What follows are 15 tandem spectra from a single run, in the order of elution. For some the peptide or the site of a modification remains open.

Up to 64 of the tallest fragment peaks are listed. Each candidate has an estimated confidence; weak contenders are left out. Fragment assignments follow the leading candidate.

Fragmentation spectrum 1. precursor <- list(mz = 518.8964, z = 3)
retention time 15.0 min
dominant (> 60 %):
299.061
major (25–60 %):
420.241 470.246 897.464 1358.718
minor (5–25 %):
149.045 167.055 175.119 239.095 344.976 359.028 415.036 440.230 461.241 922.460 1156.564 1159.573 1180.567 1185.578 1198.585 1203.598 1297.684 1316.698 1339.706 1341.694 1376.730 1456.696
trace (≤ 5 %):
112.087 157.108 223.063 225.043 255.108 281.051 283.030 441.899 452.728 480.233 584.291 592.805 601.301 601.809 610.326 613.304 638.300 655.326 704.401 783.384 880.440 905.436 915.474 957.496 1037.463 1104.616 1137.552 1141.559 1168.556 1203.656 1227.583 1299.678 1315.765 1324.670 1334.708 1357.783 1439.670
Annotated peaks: 175.119 [y1]; 420.241 [b1]; 704.401 [b3]; 157.108 [y1-H2O]; 1037.463 [y8-H3PO4]; 584.291 [b7-H3PO4²⁺]; 112.087 [imm. R-NH3]
Candidates: {"(tmtpro)-DQRS(ph)AS(ph)RDR": 0.55}

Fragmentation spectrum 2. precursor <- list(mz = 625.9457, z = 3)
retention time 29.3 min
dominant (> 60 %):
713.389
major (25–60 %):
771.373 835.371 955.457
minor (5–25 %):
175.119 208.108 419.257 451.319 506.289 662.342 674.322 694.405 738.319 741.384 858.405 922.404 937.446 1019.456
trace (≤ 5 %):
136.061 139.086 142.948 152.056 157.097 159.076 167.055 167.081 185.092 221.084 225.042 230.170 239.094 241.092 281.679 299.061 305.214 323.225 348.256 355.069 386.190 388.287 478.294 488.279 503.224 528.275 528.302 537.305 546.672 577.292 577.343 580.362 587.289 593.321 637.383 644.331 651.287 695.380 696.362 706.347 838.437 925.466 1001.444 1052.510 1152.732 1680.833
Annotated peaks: 175.119 [y1]; 651.287 [y5]; 738.319 [y6]; 835.371 [y7]; 922.404 [y8]; 1019.456 [y9]; 419.257 [b1]; 506.289 [b2]; 593.321 [b3]; 587.289 [y5-CH4SO]; 674.322 [y6-CH4SO]; 771.373 [y7-CH4SO]; 858.405 [y8-CH4SO]; 955.457 [y9-CH4SO]; 1001.444 [y9-H2O]; 1052.510 [y10-CH4SO]; 488.279 [b2-H2O]; 662.342 [b4-H3PO4]; 478.294 [a2]; 305.214 [intact tag]
Candidates: {"(tmtpro)-NSSS(ph)PPSPSSM(ox)NQR": 0.98}

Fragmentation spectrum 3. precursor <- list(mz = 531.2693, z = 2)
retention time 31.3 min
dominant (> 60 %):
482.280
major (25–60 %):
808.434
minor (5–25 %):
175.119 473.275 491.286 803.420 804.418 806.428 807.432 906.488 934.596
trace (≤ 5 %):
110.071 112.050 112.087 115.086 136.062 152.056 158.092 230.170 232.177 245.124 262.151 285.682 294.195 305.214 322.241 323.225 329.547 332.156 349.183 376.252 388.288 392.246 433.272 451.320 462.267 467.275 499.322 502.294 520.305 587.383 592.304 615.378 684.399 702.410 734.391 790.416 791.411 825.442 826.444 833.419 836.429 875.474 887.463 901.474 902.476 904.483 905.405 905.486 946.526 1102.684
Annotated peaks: -
Candidates: none found

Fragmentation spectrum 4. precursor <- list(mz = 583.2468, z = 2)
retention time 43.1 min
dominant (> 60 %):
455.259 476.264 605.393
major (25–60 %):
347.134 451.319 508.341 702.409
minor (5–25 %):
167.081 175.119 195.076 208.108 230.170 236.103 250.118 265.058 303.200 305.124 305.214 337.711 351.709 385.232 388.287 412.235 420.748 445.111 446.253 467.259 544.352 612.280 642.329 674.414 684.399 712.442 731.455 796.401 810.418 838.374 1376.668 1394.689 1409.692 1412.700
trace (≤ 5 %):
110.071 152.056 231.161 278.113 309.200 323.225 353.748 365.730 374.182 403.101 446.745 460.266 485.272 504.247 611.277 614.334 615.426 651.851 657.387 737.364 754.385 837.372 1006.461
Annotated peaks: 451.319 [y1]; 508.341 [y2]; 605.393 [y3]; 674.414 [y4-H3PO4]; 754.385 [y4-H2O]; 337.711 [y4-H3PO4²⁺]; 305.214 [intact tag]
Candidates: {"(ac)-SS(ph)PS(ph)PGK(tmtpro)": 0.90, "(ac)-S(ph)SPS(ph)PGK(tmtpro)": 0.10}

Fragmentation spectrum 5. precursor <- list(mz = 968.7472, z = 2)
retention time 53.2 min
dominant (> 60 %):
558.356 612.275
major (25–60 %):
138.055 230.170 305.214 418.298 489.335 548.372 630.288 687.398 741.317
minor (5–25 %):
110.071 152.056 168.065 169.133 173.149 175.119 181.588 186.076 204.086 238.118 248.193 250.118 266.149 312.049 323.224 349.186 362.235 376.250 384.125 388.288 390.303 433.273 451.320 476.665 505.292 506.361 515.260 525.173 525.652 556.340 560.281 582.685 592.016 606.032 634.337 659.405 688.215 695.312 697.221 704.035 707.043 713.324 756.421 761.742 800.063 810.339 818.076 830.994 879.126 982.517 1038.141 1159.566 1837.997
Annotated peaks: -
Candidates: unassigned

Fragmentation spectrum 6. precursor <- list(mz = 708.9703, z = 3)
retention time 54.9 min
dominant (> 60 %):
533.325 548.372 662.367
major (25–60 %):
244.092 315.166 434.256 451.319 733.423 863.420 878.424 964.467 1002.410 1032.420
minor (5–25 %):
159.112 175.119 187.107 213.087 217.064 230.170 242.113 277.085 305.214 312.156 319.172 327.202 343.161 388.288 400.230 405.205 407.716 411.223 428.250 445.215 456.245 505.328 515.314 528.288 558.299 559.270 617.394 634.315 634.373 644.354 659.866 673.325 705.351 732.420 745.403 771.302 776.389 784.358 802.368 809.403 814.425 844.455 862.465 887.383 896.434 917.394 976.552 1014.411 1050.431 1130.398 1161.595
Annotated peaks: 175.119 [y1]; 771.302 [y6]; 1130.398 [y9]; 434.256 [b1]; 533.325 [b2]; 662.367 [b3]; 809.403 [b4]; 896.434 [b5]; 445.215 [y4-H3PO4]; 558.299 [y5-H3PO4]; 673.325 [y6-H3PO4]; 802.368 [y7-H3PO4]; 917.394 [y8-H3PO4]; 1032.420 [y9-H3PO4]; 515.314 [b2-H2O]; 644.354 [b3-H2O]; 745.403 [b4-CH4SO]; 878.424 [b5-H2O]; 505.328 [a2]; 634.373 [a3]; 315.166 [int INS]; 343.161 [int DIN]; 305.214 [intact tag]
Candidates: {"(tmtpro)-EVEM(ox)SVDDEDINSS(ph)R": 0.55, "(tmtpro)-EVEM(ox)SVDDEDINS(ph)SR": 0.40}

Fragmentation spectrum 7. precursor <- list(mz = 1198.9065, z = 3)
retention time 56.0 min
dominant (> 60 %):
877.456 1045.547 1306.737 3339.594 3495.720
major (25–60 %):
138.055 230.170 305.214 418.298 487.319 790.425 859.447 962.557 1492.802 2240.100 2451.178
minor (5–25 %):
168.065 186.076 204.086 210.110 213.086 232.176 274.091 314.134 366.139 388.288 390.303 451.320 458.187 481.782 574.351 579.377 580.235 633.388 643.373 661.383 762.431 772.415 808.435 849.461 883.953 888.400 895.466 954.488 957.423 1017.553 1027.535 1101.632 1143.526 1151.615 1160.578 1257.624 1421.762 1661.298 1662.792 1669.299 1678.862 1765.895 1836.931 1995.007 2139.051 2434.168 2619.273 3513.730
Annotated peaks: 451.320 [y1]; 579.377 [y2]; 962.557 [y6]; 481.782 [y6²⁺]; 1306.737 [y9]; 1421.762 [y10]; 1492.802 [y11]; 1678.862 [y13]; 1765.895 [y14]; 1836.931 [y15]; 954.488 [y16²⁺]; 1995.007 [y17]; 2139.051 [y19]; 2240.100 [y20]; 418.298 [b1]; 888.400 [b5]; 1143.526 [b8]; 1101.632 [y7-NH3]; 2434.168 [y22-H2O]; 487.319 [b2-H3PO4]; 574.351 [b3-H3PO4]; 661.383 [b4-H3PO4]; 790.425 [b5-H3PO4]; 877.456 [b6-H3PO4]; 957.423 [b6-H2O]; 1045.547 [b8-H3PO4]; 1257.624 [b10-H3PO4]; 390.303 [a1]; 213.086 [int PD]; 314.134 [int ESP]; 458.187 [int PDTGS]; 305.214 [intact tag]
Candidates: {"(tmtpro)-LS(ph)SSESPAPDTGSSAASGEADTSRPGTQQK(tmtpro)": 0.50, "(tmtpro)-LSSS(ph)ESPAPDTGSSAASGEADTSRPGTQQK(tmtpro)": 0.15, "(tmtpro)-LSS(ph)SESPAPDTGSSAASGEADTSRPGTQQK(tmtpro)": 0.15, "(tmtpro)-LSSSES(ph)PAPDTGSSAASGEADTSRPGTQQK(tmtpro)": 0.15}

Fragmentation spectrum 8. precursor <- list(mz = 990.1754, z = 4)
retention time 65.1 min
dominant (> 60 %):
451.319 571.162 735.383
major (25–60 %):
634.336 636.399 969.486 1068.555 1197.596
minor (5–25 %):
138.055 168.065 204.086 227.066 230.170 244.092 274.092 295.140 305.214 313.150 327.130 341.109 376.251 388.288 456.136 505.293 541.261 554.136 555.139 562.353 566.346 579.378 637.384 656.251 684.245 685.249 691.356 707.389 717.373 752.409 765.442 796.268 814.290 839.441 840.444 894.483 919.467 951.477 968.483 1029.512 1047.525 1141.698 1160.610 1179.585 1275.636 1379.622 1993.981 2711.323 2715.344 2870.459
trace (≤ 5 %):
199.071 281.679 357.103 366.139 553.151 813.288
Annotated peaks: 451.319 [y1]; 579.378 [y2]; 636.399 [y3]; 765.442 [y4]; 894.483 [y5]; 376.251 [b1]; 505.293 [b2]; 634.336 [b3]; 735.383 [b4]; 919.467 [b6]; 1047.525 [b7]; 1160.610 [b8]; 1275.636 [b9]; 562.353 [y2-NH3]; 281.679 [y2-NH3²⁺]; 1379.622 [y10-H3PO4]; 717.373 [b4-H2O]; 1029.512 [b7-H2O]; 707.389 [a4]; 244.092 [int DQ]; 295.140 [int PSQ-H2O]; 313.150 [int PSQ]; 541.261 [int PSQLD]; 305.214 [intact tag]
Candidates: {"(tmtpro)-AEETPSQLDQDTQVQDM(ox)DEGS(ph)DDEEEGQK(tmtpro)": 0.85, "(tmtpro)-AEETPSQLDQDT(ph)QVQDM(ox)DEGSDDEEEGQK(tmtpro)": 0.15}

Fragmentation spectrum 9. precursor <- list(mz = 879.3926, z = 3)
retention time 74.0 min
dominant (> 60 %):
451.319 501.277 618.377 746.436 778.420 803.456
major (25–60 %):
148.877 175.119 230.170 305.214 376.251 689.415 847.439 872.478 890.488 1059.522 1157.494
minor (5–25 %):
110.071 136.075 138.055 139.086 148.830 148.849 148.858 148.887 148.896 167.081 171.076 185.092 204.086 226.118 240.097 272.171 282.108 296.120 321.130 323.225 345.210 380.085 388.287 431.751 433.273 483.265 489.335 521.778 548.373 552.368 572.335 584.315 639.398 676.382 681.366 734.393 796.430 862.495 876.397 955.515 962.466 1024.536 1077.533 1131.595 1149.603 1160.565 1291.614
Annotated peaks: 175.119 [y1]; 501.277 [y4]; 876.397 [y7]; 376.251 [b1]; 489.335 [b2]; 618.377 [b3]; 689.415 [b4]; 746.436 [b5]; 803.456 [b6]; 890.488 [b7]; 1149.603 [b10]; 483.265 [y4-H2O]; 584.315 [y5-H3PO4]; 681.366 [y6-H3PO4]; 778.420 [y7-H3PO4]; 1157.494 [y10-H3PO4]; 872.478 [b7-H2O]; 1131.595 [b10-H2O]; 862.495 [a7]; 380.085 [int PDS(ph)]; 305.214 [intact tag]
Candidates: {"(tmtpro)-ALEAGGSTSAMTPDS(ph)PPT(ph)PTQR": 0.65, "(tmtpro)-ALEAGGSTSAMT(ph)PDSPPT(ph)PTQR": 0.30}

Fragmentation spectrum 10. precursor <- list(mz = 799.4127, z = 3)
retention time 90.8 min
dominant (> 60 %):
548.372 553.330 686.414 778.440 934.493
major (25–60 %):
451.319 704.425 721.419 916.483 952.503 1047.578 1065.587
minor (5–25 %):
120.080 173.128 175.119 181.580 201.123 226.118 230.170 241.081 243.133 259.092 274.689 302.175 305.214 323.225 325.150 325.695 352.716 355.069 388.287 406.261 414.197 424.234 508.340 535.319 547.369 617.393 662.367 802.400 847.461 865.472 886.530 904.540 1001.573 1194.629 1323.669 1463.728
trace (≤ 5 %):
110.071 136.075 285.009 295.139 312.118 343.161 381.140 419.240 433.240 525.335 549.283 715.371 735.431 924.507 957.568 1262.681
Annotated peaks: 451.319 [y1]; 548.372 [y2]; 274.689 [y2²⁺]; 715.371 [y3]; 802.400 [y4]; 406.261 [b1]; 553.330 [b2]; 721.419 [b4]; 778.440 [b5]; 865.472 [b6]; 952.503 [b7]; 1065.587 [b8]; 1194.629 [b9]; 1323.669 [b10]; 617.393 [y3-H3PO4]; 704.425 [y4-H3PO4]; 352.716 [y4-H3PO4²⁺]; 904.540 [y6-H3PO4]; 535.319 [b2-H2O]; 847.461 [b6-H2O]; 934.493 [b7-H2O]; 1047.578 [b8-H2O]; 1463.728 [b12-H2O]; 525.335 [a2]; 924.507 [a7]; 173.128 [int SL-CO]; 201.123 [int SL]; 226.118 [int PAG]; 241.081 [int EE-H2O]; 243.133 [int LE]; 259.092 [int EE]; 120.080 [imm. F]; 305.214 [intact tag]
Candidates: {"(tmtpro)-TFPAGSSLEEASLSS(ph)PK(tmtpro)": 0.99}

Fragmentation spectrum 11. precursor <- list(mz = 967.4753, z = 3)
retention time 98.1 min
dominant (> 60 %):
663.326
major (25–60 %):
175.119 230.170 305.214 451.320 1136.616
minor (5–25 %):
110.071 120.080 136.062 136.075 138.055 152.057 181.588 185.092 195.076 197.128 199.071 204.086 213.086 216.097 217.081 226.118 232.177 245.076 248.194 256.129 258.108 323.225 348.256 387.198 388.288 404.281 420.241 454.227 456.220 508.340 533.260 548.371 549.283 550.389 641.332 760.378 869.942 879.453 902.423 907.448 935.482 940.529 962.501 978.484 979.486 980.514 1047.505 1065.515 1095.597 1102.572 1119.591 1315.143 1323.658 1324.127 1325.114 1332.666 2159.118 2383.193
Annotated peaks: 175.119 [y1]; 387.198 [y3]; 420.241 [b1]; 549.283 [b2]; 663.326 [b3]; 760.378 [b4]; 907.448 [b5]; 978.484 [b6]; 1065.515 [b7]; 456.220 [y4-H3PO4]; 1136.616 [y11-H3PO4]; 2383.193 [y23-H3PO4]; 1047.505 [b7-H2O]; 1332.666 [b10-H2O]; 879.453 [a5]; 185.092 [int PD-CO]; 213.086 [int PD]; 216.097 [int SQ]; 226.118 [int QP]; 120.080 [imm. F]; 305.214 [intact tag]
Candidates: {"(tmtpro)-DENPFASLTATSQPIATAARS(ph)PDR": 0.90}

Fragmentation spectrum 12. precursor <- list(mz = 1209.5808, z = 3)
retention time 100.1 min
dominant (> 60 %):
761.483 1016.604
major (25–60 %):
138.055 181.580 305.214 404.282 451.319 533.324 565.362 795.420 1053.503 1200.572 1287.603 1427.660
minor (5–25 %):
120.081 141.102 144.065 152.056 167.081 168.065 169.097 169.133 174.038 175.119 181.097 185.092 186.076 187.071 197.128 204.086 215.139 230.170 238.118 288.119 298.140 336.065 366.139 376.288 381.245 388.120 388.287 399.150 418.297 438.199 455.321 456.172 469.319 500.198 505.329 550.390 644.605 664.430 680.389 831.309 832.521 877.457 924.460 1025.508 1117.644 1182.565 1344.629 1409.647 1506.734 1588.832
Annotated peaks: 451.319 [y1]; 565.362 [y2]; 664.430 [y3]; 761.483 [y4]; 381.245 [y4²⁺]; 832.521 [y5]; 1016.604 [y7]; 1117.644 [y8]; 404.282 [b1]; 533.324 [b2]; 680.389 [b3]; 795.420 [b4]; 924.460 [b5]; 1053.503 [b6]; 1200.572 [b7]; 1287.603 [b8]; 1344.629 [b9]; 1182.565 [b7-H2O]; 1427.660 [b10-H3PO4]; 376.288 [a1]; 505.329 [a2]; 1025.508 [a6]; 141.102 [int PA-CO]; 167.081 [int PS-H2O]; 169.097 [int PA]; 169.133 [int PV-CO]; 185.092 [int PS]; 187.071 [int EG]; 197.128 [int PV]; 215.139 [int TL]; 288.119 [int EGT]; 298.140 [int PAE]; 120.081 [imm. F]; 305.214 [intact tag]
Candidates: {"(tmtpro)-VEFDEEFSGT(ph)PAEGTGEETLTPSAPVNK(tmtpro)": 0.80, "(tmtpro)-VEFDEEFSGTPAEGTGEET(ph)LTPSAPVNK(tmtpro)": 0.10, "(tmtpro)-VEFDEEFSGTPAEGT(ph)GEETLTPSAPVNK(tmtpro)": 0.05}

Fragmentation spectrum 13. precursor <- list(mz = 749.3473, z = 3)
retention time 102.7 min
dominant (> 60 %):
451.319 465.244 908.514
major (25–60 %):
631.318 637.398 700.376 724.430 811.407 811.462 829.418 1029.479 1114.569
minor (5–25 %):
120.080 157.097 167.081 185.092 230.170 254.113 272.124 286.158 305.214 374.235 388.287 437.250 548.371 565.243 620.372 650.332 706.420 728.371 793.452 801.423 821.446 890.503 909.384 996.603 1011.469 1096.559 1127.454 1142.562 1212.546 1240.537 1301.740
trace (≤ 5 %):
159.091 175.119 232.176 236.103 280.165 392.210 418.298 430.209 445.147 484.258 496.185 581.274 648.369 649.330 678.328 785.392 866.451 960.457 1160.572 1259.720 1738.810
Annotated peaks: 451.319 [y1]; 637.398 [y2]; 724.430 [y3]; 811.462 [y4]; 908.514 [y5]; 465.244 [b1]; 620.372 [y2-NH3]; 706.420 [y3-H2O]; 793.452 [y4-H2O]; 890.503 [y5-H2O]; 631.318 [b3-H3PO4]; 728.371 [b4-H3PO4]; 829.418 [b5-H3PO4]; 909.384 [b5-H2O]; 960.457 [b6-H3PO4]; 1127.454 [b7-H3PO4]; 1240.537 [b8-H3PO4]; 437.250 [a1]; 157.097 [int PS-CO]; 167.081 [int PS-H2O]; 185.092 [int PS]; 254.113 [int PSS-H2O]; 272.124 [int PSS]; 159.091 [imm. W]; 305.214 [intact tag]
Candidates: {"(tmtpro)-C(cam)PS(ph)PTMS(ph)LPSSWK(tmtpro)": 0.90, "(tmtpro)-C(cam)PSPT(ph)MS(ph)LPSSWK(tmtpro)": 0.10}

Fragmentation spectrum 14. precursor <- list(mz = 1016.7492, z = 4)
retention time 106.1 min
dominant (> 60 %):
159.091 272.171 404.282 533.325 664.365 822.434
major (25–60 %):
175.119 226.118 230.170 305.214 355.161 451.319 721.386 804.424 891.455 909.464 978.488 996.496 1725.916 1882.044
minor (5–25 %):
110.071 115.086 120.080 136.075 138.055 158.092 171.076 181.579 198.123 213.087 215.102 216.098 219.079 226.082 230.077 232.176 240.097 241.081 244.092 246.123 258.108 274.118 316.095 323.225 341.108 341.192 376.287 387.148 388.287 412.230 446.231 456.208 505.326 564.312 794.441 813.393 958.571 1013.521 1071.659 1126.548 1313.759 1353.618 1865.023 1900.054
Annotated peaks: 175.119 [y1]; 272.171 [y2]; 404.282 [b1]; 533.325 [b2]; 664.365 [b3]; 721.386 [b4]; 822.434 [b5]; 909.464 [b6]; 996.496 [b7]; 1353.618 [b10]; 158.092 [y1-NH3]; 341.192 [y3-H3PO4]; 412.230 [y4-H3PO4]; 958.571 [y6-H3PO4]; 1071.659 [y7-H3PO4]; 1313.759 [y9-H3PO4]; 1882.044 [y14-H3PO4]; 804.424 [b5-H2O]; 891.455 [b6-H2O]; 978.488 [b7-H2O]; 376.287 [a1]; 505.326 [a2]; 794.441 [a5]; 198.123 [int PQ-CO]; 215.102 [int DV]; 216.098 [int SQ]; 219.079 [int MS]; 226.118 [int PQ]; 230.077 [int ND]; 240.097 [int QE-H2O]; 246.123 [int SW-CO]; 258.108 [int QE]; 274.118 [int SW]; 355.161 [int PQE]; 456.208 [int PQET]; 159.091 [imm. W]; 305.214 [intact tag]
Candidates: {"(tmtpro)-VEMGTSSQNDVDMSWIPQETLNQINK(tmtpro)AS(ph)PR": 0.99}

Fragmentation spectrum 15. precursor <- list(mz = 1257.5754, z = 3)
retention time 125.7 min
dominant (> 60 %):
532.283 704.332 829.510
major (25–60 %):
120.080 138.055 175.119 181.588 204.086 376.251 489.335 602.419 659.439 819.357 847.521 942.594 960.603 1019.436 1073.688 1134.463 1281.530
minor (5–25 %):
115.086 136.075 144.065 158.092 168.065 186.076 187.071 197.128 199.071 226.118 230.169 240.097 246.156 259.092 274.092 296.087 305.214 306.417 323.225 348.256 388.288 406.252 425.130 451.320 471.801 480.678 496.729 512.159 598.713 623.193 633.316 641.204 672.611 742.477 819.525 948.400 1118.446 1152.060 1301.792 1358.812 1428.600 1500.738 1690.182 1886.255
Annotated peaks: 175.119 [y1]; 246.156 [y2]; 532.283 [y5]; 704.332 [y7]; 819.357 [y8]; 948.400 [y9]; 1019.436 [y10]; 1134.463 [y11]; 1281.530 [y12]; 1428.600 [y13]; 376.251 [b1]; 489.335 [b2]; 602.419 [b3]; 659.439 [b4]; 847.521 [b6]; 960.603 [b7]; 1073.688 [b8]; 1301.792 [b10]; 1358.812 [b11]; 158.092 [y1-NH3]; 742.477 [b5-H2O]; 829.510 [b6-H2O]; 942.594 [b7-H2O]; 348.256 [a1]; 819.525 [a6]; 187.071 [int DA]; 259.092 [int EE]; 120.080 [imm. F]; 305.214 [intact tag]
Candidates: {"(tmtpro)-ALLGTSLLLDGVES(ph)ESDEEFFDAEDGDSQAAR": 0.50, "(tmtpro)-ALLGTSLLLDGVESES(ph)DEEFFDAEDGDSQAAR": 0.45}

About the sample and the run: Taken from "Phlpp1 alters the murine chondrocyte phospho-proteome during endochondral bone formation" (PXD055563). Sampled organism(s): Mus musculus. The digestion used trypsin. Analysis was carried out on Orbitrap Fusion Lumos.